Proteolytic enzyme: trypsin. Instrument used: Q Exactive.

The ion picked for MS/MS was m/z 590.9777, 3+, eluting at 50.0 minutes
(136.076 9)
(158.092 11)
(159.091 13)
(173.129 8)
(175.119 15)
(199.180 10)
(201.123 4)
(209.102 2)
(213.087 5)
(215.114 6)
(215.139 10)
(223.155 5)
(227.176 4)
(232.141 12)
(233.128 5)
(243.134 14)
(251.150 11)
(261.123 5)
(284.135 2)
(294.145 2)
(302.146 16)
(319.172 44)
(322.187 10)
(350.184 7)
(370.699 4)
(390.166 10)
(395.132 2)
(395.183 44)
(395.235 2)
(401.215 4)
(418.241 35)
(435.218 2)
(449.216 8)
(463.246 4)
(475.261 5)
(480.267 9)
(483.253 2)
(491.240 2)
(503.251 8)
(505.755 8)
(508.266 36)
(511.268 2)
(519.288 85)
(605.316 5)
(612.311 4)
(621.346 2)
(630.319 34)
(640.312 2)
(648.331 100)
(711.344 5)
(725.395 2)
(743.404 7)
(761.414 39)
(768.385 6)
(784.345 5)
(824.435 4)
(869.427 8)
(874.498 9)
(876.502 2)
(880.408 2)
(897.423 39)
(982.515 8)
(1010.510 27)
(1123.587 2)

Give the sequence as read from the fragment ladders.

The precursor m/z of 590.9777 at charge 3+ translates to a neutral mass of 1769.911 Da.

y ladder, starting at 19.018 for water plus a proton, read from the C-terminus:
y1 175.119: +156.101 = R
y2 232.141: +57.022 = G
y3 319.172: +87.031 = S
y4 418.241: +99.069 = V
y5 519.288: +101.047 = T
y6 648.331: +129.043 = E
y7 761.414: +113.083 = L/I
y8 874.498: +113.084 = L/I
Delta (MH+ - last y): 896.42 = an unread stretch

b series, N-terminal residue first, counted from a proton (1.007):
b 395.183: +394.176 = an unread stretch
b 508.266: +113.083 = L/I
b 605.316: +97.050 = P
b 768.385: +163.069 = Y
b 897.423: +129.038 = E
b 1010.510: +113.087 = L/I
b 1123.587: +113.077 = L/I

That gives <gap 394.176>LPYELLETVSGR; these steps do not settle the rest. Any L could be I.

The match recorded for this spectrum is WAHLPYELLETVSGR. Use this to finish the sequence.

WAH accounts for the 394.176 gap (calc. 394.175).
Calculated mass 1769.910 Da; observed 1769.911 Da.

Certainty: secure, 99%
Marked peaks: y6 648.331, y5 519.288, b3 395.183, y3 319.172, y7 761.414, b7 897.423, b4 508.266, y4 418.241, y6-H2O 630.319, b8 1010.510, y3-NH3 302.146, y1 175.119, internal EL 243.134, imm W 159.091, y2 232.141, internal HL 251.150, y1-NH3 158.092, internal LL-CO 199.180, internal EL-CO 215.139, internal PYE 390.166, internal AHL 322.187, y8 874.498, imm Y 136.076, b8²⁺ 505.755, b7²⁺ 449.216, internal TV-CO 173.129, a8 982.515, internal LPYE 503.251, a7 869.427, y7-H2O 743.404, b6 768.385, y2-NH3 215.114, internal HL-CO 223.155, internal PY-CO 233.128, internal PY 261.123, b5 605.316, internal TV 201.123, internal LL 227.176, y4-NH3 401.215, internal AH 209.102, internal HLPY 511.268, b9 1123.587